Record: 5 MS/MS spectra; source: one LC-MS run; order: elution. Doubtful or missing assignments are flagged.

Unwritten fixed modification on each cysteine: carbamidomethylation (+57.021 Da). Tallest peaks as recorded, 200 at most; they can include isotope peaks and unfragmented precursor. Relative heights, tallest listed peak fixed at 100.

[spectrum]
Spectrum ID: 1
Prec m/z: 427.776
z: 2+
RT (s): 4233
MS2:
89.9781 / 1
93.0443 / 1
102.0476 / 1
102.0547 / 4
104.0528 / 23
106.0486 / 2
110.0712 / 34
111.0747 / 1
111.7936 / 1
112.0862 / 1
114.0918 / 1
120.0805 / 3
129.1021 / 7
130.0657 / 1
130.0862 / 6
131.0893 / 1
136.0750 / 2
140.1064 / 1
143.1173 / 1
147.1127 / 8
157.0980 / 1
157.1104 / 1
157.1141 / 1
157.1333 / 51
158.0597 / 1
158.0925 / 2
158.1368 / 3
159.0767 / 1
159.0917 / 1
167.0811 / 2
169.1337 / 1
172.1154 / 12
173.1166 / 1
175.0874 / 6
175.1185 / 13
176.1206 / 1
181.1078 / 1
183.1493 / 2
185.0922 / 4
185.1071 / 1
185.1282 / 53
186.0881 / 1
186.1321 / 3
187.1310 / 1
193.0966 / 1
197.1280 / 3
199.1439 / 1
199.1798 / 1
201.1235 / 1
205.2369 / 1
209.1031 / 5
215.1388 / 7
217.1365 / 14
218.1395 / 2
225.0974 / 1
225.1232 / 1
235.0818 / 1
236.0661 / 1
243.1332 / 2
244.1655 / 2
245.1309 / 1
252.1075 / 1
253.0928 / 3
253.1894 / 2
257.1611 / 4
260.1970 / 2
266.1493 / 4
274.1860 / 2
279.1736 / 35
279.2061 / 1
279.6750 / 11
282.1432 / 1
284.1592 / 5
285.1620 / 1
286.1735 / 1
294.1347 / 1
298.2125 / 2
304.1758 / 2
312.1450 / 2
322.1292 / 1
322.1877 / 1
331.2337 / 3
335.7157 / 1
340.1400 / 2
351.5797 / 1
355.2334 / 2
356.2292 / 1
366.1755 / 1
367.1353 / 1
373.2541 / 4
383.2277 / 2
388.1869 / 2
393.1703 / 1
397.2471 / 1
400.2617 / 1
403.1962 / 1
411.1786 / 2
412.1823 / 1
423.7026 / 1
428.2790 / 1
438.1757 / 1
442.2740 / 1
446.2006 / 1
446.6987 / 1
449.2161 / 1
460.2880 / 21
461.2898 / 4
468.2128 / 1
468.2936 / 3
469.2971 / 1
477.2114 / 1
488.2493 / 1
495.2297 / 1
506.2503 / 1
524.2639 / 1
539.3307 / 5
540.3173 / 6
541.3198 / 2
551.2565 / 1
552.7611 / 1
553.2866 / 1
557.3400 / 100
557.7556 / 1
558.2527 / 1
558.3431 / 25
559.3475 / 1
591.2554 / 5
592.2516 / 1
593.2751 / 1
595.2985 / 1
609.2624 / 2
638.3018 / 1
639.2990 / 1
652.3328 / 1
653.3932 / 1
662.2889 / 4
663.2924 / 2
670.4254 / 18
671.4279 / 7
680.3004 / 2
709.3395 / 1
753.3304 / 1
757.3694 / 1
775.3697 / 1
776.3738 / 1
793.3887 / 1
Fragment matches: 175.1185 (y1), 274.1860 (y2), 373.2541 (y3), 460.2880 (y4), 557.3400 (y5), 279.1736 (y5^2+), 670.4254 (y6), 335.7157 (y6^2+), 185.1282 (b2), 298.2125 (b3), 158.0925 (y1-NH3), 257.1611 (y2-NH3), 356.2292 (y3-NH3), 442.2740 (y4-H2O), 539.3307 (y5-H2O), 540.3173 (y5-NH3), 653.3932 (y6-NH3), 157.1333 (a2), 157.0980 (int. PS-CO), 167.0811 (int. PS-H2O), 185.0922 (int. PS), 199.1439 (int. VV), 266.1493 (int. PSV-H2O), 284.1592 (int. PSV), 286.1735 (int. SVV), 383.2277 (int. PSVV), 397.2471 (int. LPSV), 112.0862 (immonium R-NH3), 158.1368 (a2 M+1), 176.1206 (y1 M+1), 186.1321 (b2 M+1), 279.6750 (y5^2+ M+1), 285.1620 (int. PSV M+1), 461.2898 (y4 M+1), 541.3198 (y5-NH3 M+1), 558.3431 (y5 M+1), 559.3475 (y5 M+2), 671.4279 (y6 M+1)
Rank 1: ALLPSVVR [99%]
Taxon: Cupriavidus metallidurans

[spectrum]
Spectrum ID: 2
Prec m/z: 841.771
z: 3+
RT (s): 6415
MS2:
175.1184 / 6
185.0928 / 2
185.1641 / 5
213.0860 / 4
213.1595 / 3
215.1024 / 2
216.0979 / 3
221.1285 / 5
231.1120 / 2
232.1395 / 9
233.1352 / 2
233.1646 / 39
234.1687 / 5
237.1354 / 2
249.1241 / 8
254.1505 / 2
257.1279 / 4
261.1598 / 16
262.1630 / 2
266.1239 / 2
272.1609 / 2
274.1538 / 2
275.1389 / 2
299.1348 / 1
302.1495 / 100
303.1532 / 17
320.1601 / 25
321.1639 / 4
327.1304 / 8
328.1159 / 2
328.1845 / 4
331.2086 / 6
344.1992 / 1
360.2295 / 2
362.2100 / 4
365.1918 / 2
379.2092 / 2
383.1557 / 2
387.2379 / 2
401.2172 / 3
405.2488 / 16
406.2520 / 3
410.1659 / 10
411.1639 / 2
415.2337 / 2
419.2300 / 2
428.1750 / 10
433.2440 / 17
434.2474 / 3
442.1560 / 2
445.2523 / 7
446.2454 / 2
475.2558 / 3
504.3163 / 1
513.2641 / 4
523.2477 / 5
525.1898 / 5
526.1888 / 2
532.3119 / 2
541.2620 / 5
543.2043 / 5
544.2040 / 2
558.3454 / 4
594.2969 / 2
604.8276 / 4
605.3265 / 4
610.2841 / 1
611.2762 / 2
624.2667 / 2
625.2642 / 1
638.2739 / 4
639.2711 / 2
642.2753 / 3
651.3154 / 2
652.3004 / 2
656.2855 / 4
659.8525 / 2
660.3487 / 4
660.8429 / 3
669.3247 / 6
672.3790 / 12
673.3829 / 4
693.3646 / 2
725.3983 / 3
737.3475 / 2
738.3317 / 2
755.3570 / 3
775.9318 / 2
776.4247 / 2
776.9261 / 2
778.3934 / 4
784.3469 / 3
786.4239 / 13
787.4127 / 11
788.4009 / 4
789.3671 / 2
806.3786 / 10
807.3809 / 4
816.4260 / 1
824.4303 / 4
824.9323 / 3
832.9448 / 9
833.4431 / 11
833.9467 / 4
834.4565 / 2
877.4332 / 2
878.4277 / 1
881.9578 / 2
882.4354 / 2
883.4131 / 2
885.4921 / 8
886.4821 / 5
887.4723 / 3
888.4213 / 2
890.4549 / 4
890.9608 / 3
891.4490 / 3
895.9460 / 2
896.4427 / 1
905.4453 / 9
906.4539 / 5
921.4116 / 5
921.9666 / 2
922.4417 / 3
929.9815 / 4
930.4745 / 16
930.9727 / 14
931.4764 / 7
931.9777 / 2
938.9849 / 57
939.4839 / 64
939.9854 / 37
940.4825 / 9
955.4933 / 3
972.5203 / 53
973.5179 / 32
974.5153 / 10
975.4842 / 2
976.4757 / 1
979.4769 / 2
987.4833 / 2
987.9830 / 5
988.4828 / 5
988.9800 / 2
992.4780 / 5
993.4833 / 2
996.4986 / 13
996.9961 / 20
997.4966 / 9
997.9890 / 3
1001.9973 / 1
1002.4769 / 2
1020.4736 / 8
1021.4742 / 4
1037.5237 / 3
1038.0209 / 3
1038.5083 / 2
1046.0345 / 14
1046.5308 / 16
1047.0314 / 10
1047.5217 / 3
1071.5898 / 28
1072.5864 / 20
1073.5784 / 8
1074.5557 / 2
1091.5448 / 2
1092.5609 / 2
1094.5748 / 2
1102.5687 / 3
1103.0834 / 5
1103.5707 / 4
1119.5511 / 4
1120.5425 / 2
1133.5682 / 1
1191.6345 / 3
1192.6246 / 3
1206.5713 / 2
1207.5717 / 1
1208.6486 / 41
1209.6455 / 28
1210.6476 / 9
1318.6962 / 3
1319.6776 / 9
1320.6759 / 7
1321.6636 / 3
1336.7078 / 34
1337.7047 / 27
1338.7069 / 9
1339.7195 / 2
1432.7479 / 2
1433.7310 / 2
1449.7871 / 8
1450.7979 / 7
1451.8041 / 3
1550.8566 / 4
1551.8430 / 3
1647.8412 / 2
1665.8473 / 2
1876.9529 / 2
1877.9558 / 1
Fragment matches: 175.1184 (y1), 232.1395 (y2), 331.2086 (y3), 445.2523 (y4), 672.3790 (y6), 786.4239 (y7), 885.4921 (y8), 972.5203 (y9), 1071.5898 (y10), 1208.6486 (y11), 604.8276 (y11^2+), 1336.7078 (y12), 1449.7871 (y13), 725.3983 (y13^2+), 832.9448 (y15^2+), 890.4549 (y16^2+), 1876.9529 (y17), 938.9849 (y17^2+), 996.4986 (y18^2+), 1046.0345 (y19^2+), 1102.5687 (y20^2+), 320.1601 (b3), 433.2440 (b4), 532.3119 (b5), 955.4933 (y9-NH3), 1318.6962 (y12-H2O), 1319.6776 (y12-NH3), 659.8525 (y12-H2O^2+), 660.3487 (y12-NH3^2+), 1647.8412 (y15-NH3), 824.4303 (y15-NH3^2+), 929.9815 (y17-H2O^2+), 930.4745 (y17-NH3^2+), 987.4833 (y18-H2O^2+), 987.9830 (y18-NH3^2+), 1037.5237 (y19-NH3^2+), 302.1495 (b3-H2O), 415.2337 (b4-H2O), 405.2488 (a4), 504.3163 (a5), 185.0928 (int. DP-CO), 185.1641 (int. IV-CO), 213.0860 (int. DP), 213.1595 (int. IV), 215.1024 (int. VD), 216.0979 (int. NT), 221.1285 (int. TF-CO), 231.1120 (int. TF-H2O), 233.1646 (int. FI-CO), 237.1354 (int. HV), 249.1241 (int. TF), 261.1598 (int. FI), 266.1239 (int. QH), 327.1304 (int. PDN), 328.1159 (int. DPD), 328.1845 (int. IVD), 344.1992 (int. TFI-H2O), 360.2295 (int. FIV), 362.2100 (int. TFI), 365.1918 (int. QHV), 379.2092 (int. IQH), 428.1750 (int. PDNT), 442.1560 (int. DPDN), 475.2558 (int. FIVD), 541.2620 (int. PDNTI), 669.3247 (int. PDNTIQ), 234.1687 (int. FI-CO M+1), 262.1630 (int. FI M+1), 303.1532 (b3-H2O M+1), 321.1639 (b3 M+1), 406.2520 (a4 M+1), 434.2474 (b4 M+1), 605.3265 (y11^2+ M+1), 673.3829 (y6 M+1), 824.9323 (y15-NH3^2+ M+1), 833.4431 (y15^2+ M+1), 833.9467 (y15^2+ M+2), 890.9608 (y16^2+ M+1), 930.9727 (y17-NH3^2+ M+1), 931.4764 (y17-NH3^2+ M+2), 931.9777 (y17-NH3^2+ M+3), 939.4839 (y17^2+ M+1), 939.9854 (y17^2+ M+2), 940.4825 (y17^2+ M+3), 973.5179 (y9 M+1), 974.5153 (y9 M+2), 988.4828 (y18-NH3^2+ M+1), 988.9800 (y18-NH3^2+ M+2), 996.9961 (y18^2+ M+1), 997.4966 (y18^2+ M+2), 1038.0209 (y19-NH3^2+ M+1), 1046.5308 (y19^2+ M+1), 1047.0314 (y19^2+ M+2), 1072.5864 (y10 M+1), 1209.6455 (y11 M+1), 1210.6476 (y11 M+2), 1320.6759 (y12-NH3 M+1), 1337.7047 (y12 M+1), 1338.7069 (y12 M+2), 1339.7195 (y12 M+3), 1450.7979 (y13 M+1), 1451.8041 (y13 M+2), 1877.9558 (y17 M+1)
Rank 1: ATFIVDPDNTIQHVSVNNLNVGR [99%]
Taxon: Cupriavidus metallidurans

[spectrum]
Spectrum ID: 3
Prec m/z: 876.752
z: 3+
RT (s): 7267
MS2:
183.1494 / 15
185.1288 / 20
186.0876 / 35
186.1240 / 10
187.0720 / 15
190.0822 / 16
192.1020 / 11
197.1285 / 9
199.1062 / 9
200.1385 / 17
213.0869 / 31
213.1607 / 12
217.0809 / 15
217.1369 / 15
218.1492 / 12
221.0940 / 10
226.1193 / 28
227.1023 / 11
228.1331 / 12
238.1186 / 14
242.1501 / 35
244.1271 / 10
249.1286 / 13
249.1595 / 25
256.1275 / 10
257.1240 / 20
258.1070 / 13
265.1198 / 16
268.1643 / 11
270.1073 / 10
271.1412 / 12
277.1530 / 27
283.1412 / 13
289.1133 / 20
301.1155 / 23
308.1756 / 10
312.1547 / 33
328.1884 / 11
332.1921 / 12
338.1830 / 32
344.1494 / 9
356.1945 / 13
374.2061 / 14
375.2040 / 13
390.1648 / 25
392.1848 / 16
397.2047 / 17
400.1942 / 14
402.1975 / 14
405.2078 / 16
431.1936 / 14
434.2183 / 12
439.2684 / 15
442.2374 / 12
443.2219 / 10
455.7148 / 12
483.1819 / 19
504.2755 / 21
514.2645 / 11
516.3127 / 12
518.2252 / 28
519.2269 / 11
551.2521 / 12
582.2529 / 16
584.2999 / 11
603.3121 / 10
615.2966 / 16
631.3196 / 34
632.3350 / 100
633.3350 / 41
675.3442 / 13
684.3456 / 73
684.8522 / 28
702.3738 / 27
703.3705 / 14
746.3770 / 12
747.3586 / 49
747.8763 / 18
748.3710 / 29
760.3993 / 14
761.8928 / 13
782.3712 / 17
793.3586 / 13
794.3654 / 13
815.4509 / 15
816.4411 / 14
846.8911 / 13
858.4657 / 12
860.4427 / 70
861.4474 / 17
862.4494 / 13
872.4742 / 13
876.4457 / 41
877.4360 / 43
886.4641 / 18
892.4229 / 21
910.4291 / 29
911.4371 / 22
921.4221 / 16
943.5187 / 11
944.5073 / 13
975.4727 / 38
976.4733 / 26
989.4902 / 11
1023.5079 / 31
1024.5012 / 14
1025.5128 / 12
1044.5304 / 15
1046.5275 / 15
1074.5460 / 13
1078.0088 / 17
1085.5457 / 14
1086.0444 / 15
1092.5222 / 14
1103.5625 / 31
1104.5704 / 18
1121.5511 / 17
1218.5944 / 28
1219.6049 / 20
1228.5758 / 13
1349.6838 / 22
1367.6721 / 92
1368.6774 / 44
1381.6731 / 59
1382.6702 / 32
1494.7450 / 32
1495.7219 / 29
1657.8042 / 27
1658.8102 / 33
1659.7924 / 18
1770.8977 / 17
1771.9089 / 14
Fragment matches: 434.2183 (y3), 793.3586 (y7), 921.4221 (y8), 1228.5758 (y11), 197.1285 (b2), 312.1547 (b3), 794.3654 (y7 M+1)
Rank 1: VPDVLDDLASVEM[Oxidation]HGIQTSGNCVR [60%]

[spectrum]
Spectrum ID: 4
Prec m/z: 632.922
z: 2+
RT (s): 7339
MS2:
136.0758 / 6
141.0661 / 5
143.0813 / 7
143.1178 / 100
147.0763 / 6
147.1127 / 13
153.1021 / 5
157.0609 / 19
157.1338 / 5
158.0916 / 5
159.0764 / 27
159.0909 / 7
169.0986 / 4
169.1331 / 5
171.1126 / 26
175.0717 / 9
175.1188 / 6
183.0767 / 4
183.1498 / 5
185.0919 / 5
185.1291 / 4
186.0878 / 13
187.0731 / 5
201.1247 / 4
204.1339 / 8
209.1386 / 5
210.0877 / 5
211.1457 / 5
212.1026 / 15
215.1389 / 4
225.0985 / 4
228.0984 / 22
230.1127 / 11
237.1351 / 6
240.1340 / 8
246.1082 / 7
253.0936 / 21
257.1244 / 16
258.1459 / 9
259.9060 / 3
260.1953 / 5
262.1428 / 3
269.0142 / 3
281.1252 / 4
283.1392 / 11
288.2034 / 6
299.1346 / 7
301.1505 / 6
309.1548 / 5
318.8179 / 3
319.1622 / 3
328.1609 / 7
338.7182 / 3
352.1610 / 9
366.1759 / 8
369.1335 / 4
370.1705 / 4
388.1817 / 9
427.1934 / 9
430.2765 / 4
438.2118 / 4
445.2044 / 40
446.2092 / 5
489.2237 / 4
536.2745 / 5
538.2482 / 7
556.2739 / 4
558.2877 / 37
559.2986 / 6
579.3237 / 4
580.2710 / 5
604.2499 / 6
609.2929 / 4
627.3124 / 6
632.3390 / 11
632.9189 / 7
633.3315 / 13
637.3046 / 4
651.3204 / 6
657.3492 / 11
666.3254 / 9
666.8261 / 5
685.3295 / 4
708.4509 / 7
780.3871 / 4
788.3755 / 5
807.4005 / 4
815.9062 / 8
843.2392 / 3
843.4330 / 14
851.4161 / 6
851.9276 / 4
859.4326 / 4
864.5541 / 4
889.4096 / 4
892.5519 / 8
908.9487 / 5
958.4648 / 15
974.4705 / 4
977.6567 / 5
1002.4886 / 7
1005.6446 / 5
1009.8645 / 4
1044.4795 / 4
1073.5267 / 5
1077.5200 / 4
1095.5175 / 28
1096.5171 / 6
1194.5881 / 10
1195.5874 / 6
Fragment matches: 147.1127 (y1), 260.1953 (y2), 708.4509 (b6), 892.5519 (b8), 1005.6446 (b9), 632.9189 (precursor^2+)
Rank 1: RVEIPLIAIIK [90%]
Taxon: Cupriavidus metallidurans

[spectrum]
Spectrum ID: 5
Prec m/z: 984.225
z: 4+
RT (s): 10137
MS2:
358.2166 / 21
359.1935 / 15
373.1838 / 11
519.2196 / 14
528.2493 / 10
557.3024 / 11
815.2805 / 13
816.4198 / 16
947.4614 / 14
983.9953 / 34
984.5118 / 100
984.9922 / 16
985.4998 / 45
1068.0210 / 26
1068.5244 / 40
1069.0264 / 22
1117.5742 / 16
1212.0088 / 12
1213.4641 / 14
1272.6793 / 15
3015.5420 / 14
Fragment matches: 359.1935 (y3), 519.2196 (y4), 1068.0210 (y19^2+), 1117.5742 (y20^2+), 358.2166 (b3), 1068.5244 (y19^2+ M+1), 1069.0264 (y19^2+ M+2)
Rank 1: ILMLAGDFAEDYETMVPFQALQMVGHTVHAVCPDK [60%]

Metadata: The sample was prepared from Cupriavidus metallidurans CH34. Conditions of this sample: medium: Tris-buffered mineral salt medium with sodium gluconate. Protease used: trypsin. Precursors were fragmented using HCD; instrument: Orbitrap Exploris 480.